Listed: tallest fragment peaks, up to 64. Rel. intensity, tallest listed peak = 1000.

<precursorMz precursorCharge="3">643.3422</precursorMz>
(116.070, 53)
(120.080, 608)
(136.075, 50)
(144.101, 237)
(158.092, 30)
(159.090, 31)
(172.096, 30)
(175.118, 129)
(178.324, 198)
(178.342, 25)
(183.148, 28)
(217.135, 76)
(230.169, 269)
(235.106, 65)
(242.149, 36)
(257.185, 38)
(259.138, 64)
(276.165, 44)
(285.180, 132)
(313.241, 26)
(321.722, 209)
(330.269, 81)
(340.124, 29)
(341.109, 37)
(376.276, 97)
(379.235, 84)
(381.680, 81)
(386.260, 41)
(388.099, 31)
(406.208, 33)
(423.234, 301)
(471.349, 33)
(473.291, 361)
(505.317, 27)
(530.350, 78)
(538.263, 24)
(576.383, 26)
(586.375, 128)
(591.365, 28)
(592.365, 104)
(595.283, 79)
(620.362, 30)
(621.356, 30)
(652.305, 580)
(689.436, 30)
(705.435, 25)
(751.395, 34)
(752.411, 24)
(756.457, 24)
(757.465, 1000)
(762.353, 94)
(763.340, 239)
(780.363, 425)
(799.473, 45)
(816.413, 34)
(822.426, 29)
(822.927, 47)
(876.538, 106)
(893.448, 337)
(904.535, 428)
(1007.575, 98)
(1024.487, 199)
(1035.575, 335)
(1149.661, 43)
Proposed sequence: [TMT6plex]-VIK[Lactyl]DFMIQGGDFTR 0.75
Neutral mass: 1927.005 Da
Peak annotations: 175.118 y1+, 276.165 y2+, 423.234 y3+, 538.263 y4+, 595.283 y5+, 652.305 y6+, 780.363 y7+, 893.448 y8+, 1024.487 y9+, 321.722 b3++, 757.465 b4+, 379.235 b4++, 904.535 b5+, 1035.575 b6+, 158.092 y1-NH3+, 259.138 y2-NH3+, 406.208 y3-NH3+, 762.353 y7-H2O+, 763.340 y7-NH3+, 381.680 y7-H2O++, 876.538 a5+, 1007.575 a6+, 242.149 internal IQ, 120.080 F immonium, 230.169 intact tag

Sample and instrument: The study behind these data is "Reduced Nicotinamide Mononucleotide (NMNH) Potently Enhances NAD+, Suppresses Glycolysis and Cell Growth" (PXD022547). Taxon: Homo sapiens. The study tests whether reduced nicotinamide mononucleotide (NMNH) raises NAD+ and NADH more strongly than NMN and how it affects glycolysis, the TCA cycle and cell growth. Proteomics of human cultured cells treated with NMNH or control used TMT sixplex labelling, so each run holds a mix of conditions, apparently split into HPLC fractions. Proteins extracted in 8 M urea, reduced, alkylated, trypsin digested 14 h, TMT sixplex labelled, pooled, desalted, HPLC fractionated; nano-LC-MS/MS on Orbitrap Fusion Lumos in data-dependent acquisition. Experimental condition: material: cultured cells. The proteins underwent trypsin digestion. Acquisition details: instrument Orbitrap Fusion Lumos, fragmentation HCD.